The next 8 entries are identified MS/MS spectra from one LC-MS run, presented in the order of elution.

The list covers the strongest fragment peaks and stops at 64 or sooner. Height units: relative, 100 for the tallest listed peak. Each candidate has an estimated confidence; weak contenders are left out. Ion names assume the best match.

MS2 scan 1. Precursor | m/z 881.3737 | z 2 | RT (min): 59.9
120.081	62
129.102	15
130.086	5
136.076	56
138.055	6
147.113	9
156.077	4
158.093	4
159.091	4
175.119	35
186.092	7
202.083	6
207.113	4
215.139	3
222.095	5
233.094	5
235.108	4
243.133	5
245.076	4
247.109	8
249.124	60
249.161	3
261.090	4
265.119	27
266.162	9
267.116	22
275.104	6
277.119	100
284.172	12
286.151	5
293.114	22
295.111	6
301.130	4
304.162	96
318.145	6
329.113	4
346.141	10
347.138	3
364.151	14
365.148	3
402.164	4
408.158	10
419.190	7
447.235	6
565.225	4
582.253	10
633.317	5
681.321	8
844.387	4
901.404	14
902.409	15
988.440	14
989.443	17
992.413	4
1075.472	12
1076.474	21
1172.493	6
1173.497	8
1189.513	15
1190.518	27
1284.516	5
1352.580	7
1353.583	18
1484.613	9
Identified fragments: {"y1 +R": 175.12, "y2 +E": 304.16, "y3 +D": 419.19, "y4 +Y": 582.25, "y5 +V": 681.32, "y6 +Y": 844.39, "y7 +G": 901.40, "y8 +S": 988.44, "y9 +S": 1075.47, "y10 +N": 1189.51, "y11 +Y": 1352.58, "b2 +FE": 277.12, "b3 +M": 408.16, "y1-NH3": 158.09, "y2-H2O": 286.15, "y3-NH3": 402.16, "y4-NH3": 565.23, "y10-NH3": 1172.49, "a2": 249.12, "internal NS": 202.08, "internal EM-CO": 233.09, "internal DE": 245.08, "internal EM": 261.09, "internal MY-CO": 267.12, "internal MY": 295.11, "internal YNS-H2O": 347.14, "internal YNS": 365.15, "imm F": 120.08, "imm Y": 136.08, "y7 iso1": 902.41, "y8 iso1": 989.44, "y9 iso1": 1076.47, "y10-NH3 iso1": 1173.50, "y10 iso1": 1190.52, "y11 iso1": 1353.58}
Assignment: FEMYNSSGYVYDER picked at isotope +2 (0.99)
Formula: C78H106N18O27S | Calculated monoisotopic mass: 1758.7196 Da | Protein: Uncharacterized protein (TDE_0994, Q73P06) | Residues: 529-542

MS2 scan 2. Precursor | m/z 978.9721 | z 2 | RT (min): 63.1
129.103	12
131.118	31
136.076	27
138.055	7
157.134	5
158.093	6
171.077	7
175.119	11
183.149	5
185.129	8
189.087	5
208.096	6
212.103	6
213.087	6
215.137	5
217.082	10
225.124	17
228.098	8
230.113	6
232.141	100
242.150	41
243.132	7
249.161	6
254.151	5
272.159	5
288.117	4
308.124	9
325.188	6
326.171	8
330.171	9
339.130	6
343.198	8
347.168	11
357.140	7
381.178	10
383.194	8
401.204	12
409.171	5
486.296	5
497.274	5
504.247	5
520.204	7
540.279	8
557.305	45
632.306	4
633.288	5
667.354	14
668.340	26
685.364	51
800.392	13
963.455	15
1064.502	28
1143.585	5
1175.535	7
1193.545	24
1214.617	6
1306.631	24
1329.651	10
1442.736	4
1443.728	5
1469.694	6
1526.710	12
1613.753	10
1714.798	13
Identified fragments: {"y1 +R": 175.12, "y2 +G": 232.14, "y3 +D": 347.17, "y5 +PI": 557.31, "y6 +Q": 685.36, "y7 +D": 800.39, "y8 +Y": 963.46, "y9 +T": 1064.50, "y10 +E": 1193.55, "y11 +L": 1306.63, "y12 +Y": 1469.69, "y13 +G": 1526.71, "y14 +S": 1613.75, "y15 +T": 1714.80, "b2 +LQ": 242.15, "b3 +T": 343.20, "y1-NH3": 158.09, "y5-NH3": 540.28, "y6-H2O": 667.35, "y6-NH3": 668.34, "y10-H2O": 1175.54, "b2-NH3": 225.12, "b3-H2O": 325.19, "b3-NH3": 326.17, "b6-H2O": 632.31, "b6-NH3": 633.29, "internal TS-H2O": 171.08, "internal TS": 189.09, "internal QT-H2O": 212.10, "internal QT": 230.11, "internal LE": 243.13, "internal SGY": 308.12, "internal PIDG": 383.19, "internal TSGY": 409.17, "imm Y": 136.08}
Assignment: LQTSGYLETYDQPIDGR picked at isotope +1 (0.99)
Formula: C85H130N22O31 | Calculated monoisotopic mass: 1954.9272 Da | Protein: Transcriptional regulator, PadR family (TDE_1858, Q73LK4) | Residues: 50-66

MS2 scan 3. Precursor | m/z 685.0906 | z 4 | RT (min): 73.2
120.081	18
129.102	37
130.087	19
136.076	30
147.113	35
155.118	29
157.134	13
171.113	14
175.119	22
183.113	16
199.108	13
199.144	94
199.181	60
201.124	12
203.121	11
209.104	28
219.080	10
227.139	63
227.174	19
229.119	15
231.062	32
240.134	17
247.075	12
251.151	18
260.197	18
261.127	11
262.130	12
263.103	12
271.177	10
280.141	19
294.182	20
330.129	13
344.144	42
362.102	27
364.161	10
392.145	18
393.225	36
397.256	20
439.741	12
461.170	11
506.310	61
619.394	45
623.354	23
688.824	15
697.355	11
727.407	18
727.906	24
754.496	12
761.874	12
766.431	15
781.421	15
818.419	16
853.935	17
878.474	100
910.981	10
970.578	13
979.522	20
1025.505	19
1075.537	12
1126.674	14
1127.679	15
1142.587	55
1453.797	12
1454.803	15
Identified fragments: {"y1 +K": 147.11, "y2 +L": 260.20, "y3 +H": 397.26, "y5 +PE": 623.35, "y11(2+)": 697.36, "y12(2+) +E": 761.87, "y13(2+) +L": 818.42, "y14(2+) +A": 853.94, "y17(2+) +DDL": 1025.51, "b2 +IL": 227.17, "y1-H2O": 129.10, "y1-NH3": 130.09, "a2": 199.18, "imm F": 120.08}
Assignment: ILDDMVDDLALENSEFRHPEHLK picked at isotope +1 (0.90)
Formula: C119H186N32O40S | Calculated monoisotopic mass: 2735.3225 Da | Protein: Phospholipid/glycerol acyltransferase domain-containing protein (TDE_2222, Q73KJ6) | Residues: 42-64

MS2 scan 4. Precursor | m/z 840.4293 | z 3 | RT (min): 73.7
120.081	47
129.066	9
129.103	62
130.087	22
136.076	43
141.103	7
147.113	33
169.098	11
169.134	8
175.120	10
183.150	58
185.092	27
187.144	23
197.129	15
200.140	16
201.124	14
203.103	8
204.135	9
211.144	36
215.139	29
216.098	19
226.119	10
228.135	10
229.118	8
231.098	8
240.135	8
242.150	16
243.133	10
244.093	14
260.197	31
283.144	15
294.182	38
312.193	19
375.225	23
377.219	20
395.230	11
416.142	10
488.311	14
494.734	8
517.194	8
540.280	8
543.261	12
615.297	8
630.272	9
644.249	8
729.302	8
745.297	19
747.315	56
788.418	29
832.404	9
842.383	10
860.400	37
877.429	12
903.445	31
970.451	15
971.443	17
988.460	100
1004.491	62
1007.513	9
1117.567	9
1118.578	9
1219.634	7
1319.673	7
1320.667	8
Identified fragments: {"y1 +K": 147.11, "y2 +L": 260.20, "y3 +D": 375.23, "y4 +I": 488.31, "y7 +GNE": 788.42, "y8 +N[+0.9840]": 903.45, "y9 +T": 1004.49, "y10 +I": 1117.57, "y12 +TT": 1319.67, "b7": 747.32, "b8 +L": 860.40, "b9 +Q": 988.46, "b9(2+)": 494.73, "b10(2+) +P": 543.26, "y1-H2O": 129.10, "y1-NH3": 130.09, "b2-NH3": 169.10, "b3-H2O": 283.14, "b7-H2O": 729.30, "b9-H2O": 970.45, "b9-NH3": 971.44, "a8": 832.40, "internal PL-CO": 183.15, "internal TT-H2O": 185.09, "internal LT-CO": 187.14, "internal LT-H2O": 197.13, "internal ID-CO": 201.12, "internal TT": 203.10, "internal PL": 211.14, "internal LT": 215.14, "internal NE-CO": 216.10, "internal QP": 226.12, "internal ID": 229.12, "internal TE": 231.10, "internal LQ": 242.15, "internal EL": 243.13, "internal NE": 244.09, "internal PLT-H2O": 294.18, "internal PLT": 312.19, "internal N[+0.9840]GNE": 416.14, "y10 iso1": 1118.58, "y12 iso1": 1320.67}
Assignment: KGDDTTELQPLTTITN[+0.9840]GNEIDLK picked at isotope +2 (0.90)
Formula: C106H177N27O43 | Calculated monoisotopic mass: 2516.2494 Da | Protein: Uncharacterized protein (TDE_2708, Q73J68) | Residues: 1234-1256

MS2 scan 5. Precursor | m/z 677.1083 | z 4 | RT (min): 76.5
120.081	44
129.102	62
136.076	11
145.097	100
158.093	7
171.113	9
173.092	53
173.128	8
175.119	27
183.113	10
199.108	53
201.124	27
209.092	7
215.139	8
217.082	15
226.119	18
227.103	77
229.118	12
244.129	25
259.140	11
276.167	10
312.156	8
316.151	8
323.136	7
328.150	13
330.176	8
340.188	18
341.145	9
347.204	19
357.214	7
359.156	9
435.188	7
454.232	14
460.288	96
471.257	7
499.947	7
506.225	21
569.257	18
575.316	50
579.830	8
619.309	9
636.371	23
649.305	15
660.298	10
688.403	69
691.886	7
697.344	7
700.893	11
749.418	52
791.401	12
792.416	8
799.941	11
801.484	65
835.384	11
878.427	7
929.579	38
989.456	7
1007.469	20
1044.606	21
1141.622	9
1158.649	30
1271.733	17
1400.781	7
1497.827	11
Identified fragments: {"y1 +R": 175.12, "y2 +T": 276.17, "y3 +A": 347.20, "y4 +L": 460.29, "y5 +D": 575.32, "y6 +L": 688.40, "y7 +L": 801.48, "y8 +K": 929.58, "y9 +D": 1044.61, "y10 +N": 1158.65, "y10(2+)": 579.83, "y11 +L": 1271.73, "y11(2+)": 636.37, "y12 +E": 1400.78, "y12(2+)": 700.89, "y13 +P": 1497.83, "y13(2+)": 749.42, "y13(3+)": 499.95, "y14(2+) +T": 799.94, "b2 +TA": 173.09, "b4 +FD": 435.19, "b7 +KDI": 791.40, "b8 +S": 878.43, "b9 +E": 1007.47, "y1-NH3": 158.09, "y2-NH3": 259.14, "y3-NH3": 330.18, "y10-NH3": 1141.62, "y12-H2O(2+)": 691.89, "b6-H2O": 660.30, "b9-H2O": 989.46, "a2": 145.10, "internal TP-CO": 171.11, "internal IS-CO": 173.13, "internal IS-H2O": 183.11, "internal TP": 199.11, "internal IS": 201.12, "internal PE-H2O": 209.09, "internal SE": 217.08, "internal PE": 227.10, "internal DI": 229.12, "internal DK": 244.13, "internal DIS": 316.15, "internal TPE": 328.15, "internal PEL": 340.19, "internal KDI": 357.21, "internal DKD": 359.16, "internal PELN": 454.23, "internal LNDK": 471.26, "internal FDKD": 506.23, "internal PELND": 569.26, "imm F": 120.08}
Assignment: TAFDKDISEVTPELNDKLLDLATR picked at isotope +1 (0.99)
Formula: C118H194N30O42 | Calculated monoisotopic mass: 2703.3967 Da | Protein: Elongation factor Ts (tsf, P61339) | Residues: 98-121

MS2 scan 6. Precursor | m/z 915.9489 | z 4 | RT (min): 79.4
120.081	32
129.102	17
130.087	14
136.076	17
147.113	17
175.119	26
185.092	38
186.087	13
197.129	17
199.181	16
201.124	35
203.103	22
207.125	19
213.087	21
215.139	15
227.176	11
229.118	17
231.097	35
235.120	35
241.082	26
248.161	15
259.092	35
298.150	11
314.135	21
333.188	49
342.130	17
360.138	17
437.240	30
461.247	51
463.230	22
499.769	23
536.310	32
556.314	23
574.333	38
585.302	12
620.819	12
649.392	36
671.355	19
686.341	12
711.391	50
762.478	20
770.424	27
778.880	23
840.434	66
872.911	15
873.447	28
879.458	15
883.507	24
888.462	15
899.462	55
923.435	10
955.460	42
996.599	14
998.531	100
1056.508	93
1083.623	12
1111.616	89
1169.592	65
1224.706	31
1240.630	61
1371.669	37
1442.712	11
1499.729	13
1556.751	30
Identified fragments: {"y1 +R": 175.12, "y3 +GT": 333.19, "y4 +Q": 461.25, "y5 +L": 574.33, "y6 +H": 711.39, "y7 +E": 840.43, "y8 +D": 955.46, "y9 +T": 1056.51, "y10 +L": 1169.59, "y10(2+)": 585.30, "y11 +A": 1240.63, "y11(2+)": 620.82, "y12 +M": 1371.67, "y12(2+)": 686.34, "y13 +A": 1442.71, "y14 +G": 1499.73, "y15 +G": 1556.75, "y15(2+)": 778.88, "y17(2+) +GM": 872.91, "y18(2+) +T": 923.44, "b2 +DI": 229.12, "b4 +PH": 463.23, "b7 +PPL": 770.42, "b8 +E": 899.46, "b9 +V": 998.53, "b9(2+)": 499.77, "b10 +L": 1111.62, "b10(2+)": 556.31, "b11 +I": 1224.71, "a2": 201.12, "a10": 1083.62, "internal TT-H2O": 185.09, "internal QG": 186.09, "internal IT-H2O": 197.13, "internal LI-CO": 199.18, "internal TT": 203.10, "internal PH-CO": 207.13, "internal TE-H2O": 213.09, "internal IT": 215.14, "internal LI": 227.18, "internal TE": 231.10, "internal PH": 235.12, "internal EE-H2O": 241.08, "internal EE": 259.09, "internal TEE-H2O": 342.13, "internal TEE": 360.14, "internal PPLE": 437.24, "internal PPLEV": 536.31, "internal PPLEVL": 649.39, "internal PHPPLE": 671.36}
Assignment: DIPHPPLEVLITTEEETGMGGAMALTDEHLQGTR picked at isotope +2 (0.99)
Formula: C156H252N42O55S2 | Calculated monoisotopic mass: 3657.7655 Da | Protein: Cytosol non-specific dipeptidase (TDE_2228, Q73KJ0) | Residues: 131-164

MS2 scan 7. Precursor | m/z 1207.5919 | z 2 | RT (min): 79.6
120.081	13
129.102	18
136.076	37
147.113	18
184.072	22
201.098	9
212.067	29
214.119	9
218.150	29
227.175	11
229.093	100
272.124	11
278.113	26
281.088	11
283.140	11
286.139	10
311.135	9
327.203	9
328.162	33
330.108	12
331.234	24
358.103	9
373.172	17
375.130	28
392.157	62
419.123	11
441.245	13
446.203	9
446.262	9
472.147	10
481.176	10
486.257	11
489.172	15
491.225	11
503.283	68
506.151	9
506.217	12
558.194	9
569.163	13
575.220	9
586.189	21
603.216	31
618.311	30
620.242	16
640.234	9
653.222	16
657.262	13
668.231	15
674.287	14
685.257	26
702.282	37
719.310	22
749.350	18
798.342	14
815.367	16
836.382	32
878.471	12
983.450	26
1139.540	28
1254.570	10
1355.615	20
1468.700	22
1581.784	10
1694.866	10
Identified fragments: {"y1 +K": 147.11, "y2 +A": 218.15, "y3 +I": 331.23, "y4 +D": 446.26, "y5 +G": 503.28, "y6 +D": 618.31, "y7 +M": 749.35, "y8 +S": 836.38, "y9 +F": 983.45, "y11 +GV": 1139.54, "y12 +D": 1254.57, "y13 +T": 1355.62, "y14 +I": 1468.70, "y15 +I": 1581.78, "y16 +L": 1694.87, "b2 +NN": 229.09, "b3 +Y": 392.16, "b5 +NN": 620.24, "b6 +V": 719.31, "y1-H2O": 129.10, "y5-NH3": 486.26, "b2-NH3": 212.07, "b3-NH3": 375.13, "b4-NH3": 489.17, "b5-NH3": 603.22, "b6-NH3": 702.28, "b7-NH3": 815.37, "a2": 201.10, "internal NV": 214.12, "internal LI": 227.18, "internal DGV": 272.12, "internal NY": 278.11, "internal GDI": 286.14, "internal NVL": 327.20, "internal NNV": 328.16, "internal TDGV": 373.17, "internal MDGD": 419.12, "internal NNVL": 441.25, "internal FSMD": 481.18, "internal YNNV": 491.23, "imm F": 120.08, "imm Y": 136.08}
Assignment: NNYNNVLIITDGVFSMDGDIAK picked at isotope +1 (0.99)
Formula: C105H165N27O36S | Calculated monoisotopic mass: 2412.1631 Da | Protein: 8-amino-7-oxononanoate synthase (TDE_2194, Q73KM3) | Residues: 170-191

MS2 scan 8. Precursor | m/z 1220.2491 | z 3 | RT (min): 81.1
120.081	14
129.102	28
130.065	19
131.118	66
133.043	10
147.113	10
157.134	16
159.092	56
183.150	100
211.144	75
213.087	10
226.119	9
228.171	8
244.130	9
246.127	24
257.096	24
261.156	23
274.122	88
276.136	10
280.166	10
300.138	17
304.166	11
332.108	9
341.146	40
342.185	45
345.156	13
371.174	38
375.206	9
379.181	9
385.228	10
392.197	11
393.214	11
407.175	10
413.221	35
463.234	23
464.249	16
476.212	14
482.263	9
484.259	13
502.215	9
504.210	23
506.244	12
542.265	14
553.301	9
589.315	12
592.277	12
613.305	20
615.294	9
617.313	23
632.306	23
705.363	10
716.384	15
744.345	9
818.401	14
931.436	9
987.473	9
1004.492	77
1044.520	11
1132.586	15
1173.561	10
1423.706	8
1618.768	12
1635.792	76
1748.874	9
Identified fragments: {"y1 +K": 147.11, "y2 +N": 261.16, "y3 +M": 392.20, "y4 +A": 463.23, "y5 +E": 592.28, "y6 +L": 705.36, "y9 +PAM": 1004.49, "y10 +K": 1132.59, "y12 +QY": 1423.71, "y14 +PD": 1635.79, "y14(2+)": 818.40, "y15 +I": 1748.87, "b2 +LC[+57.0215]": 274.12, "b3 +P": 371.17, "b4 +I": 484.26, "b5 +M": 615.29, "y1-H2O": 129.10, "y2-NH3": 244.13, "y9-NH3": 987.47, "y14-NH3": 1618.77, "a2": 246.13, "internal PI-CO": 183.15, "internal PI": 211.14, "internal PD": 213.09, "internal AGF": 276.14, "internal PAM": 300.14, "internal GFV": 304.17, "internal SDE": 332.11, "internal PDQ": 341.15, "internal PIM": 342.19, "internal SWA": 345.16, "internal AGFV": 375.21, "internal MAGF": 407.18, "internal PIMA": 413.22, "internal C[+57.0215]PIM": 502.22, "internal PDQY": 504.21, "internal PAMLE": 542.27, "internal PAMLEA": 613.31, "internal PIMAGF": 617.31, "internal PDQYK": 632.31, "imm F": 120.08, "imm C(cam)": 133.04, "imm W": 159.09}
Assignment: LC[+57.0215]PIMAGFVMSDESWALIPDQYKPAMLEAMNK picked at isotope +2 (0.90)
Formula: C163H254N38O47S5 | Calculated monoisotopic mass: 3655.7257 Da | Protein: Dicarboxylate transporter, periplasmic dicarboxylate-binding protein, putative (TDE_1020, Q73NY1) | Residues: 237-268

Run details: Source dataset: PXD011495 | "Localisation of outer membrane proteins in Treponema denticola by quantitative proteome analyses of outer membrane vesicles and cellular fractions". Sample species: Treponema denticola ATCC 35405. Sample details: strain: ATCC 35405. The protease here was trypsin. For these measurements the instrument was Q Exactive and fragmentation was done by HCD.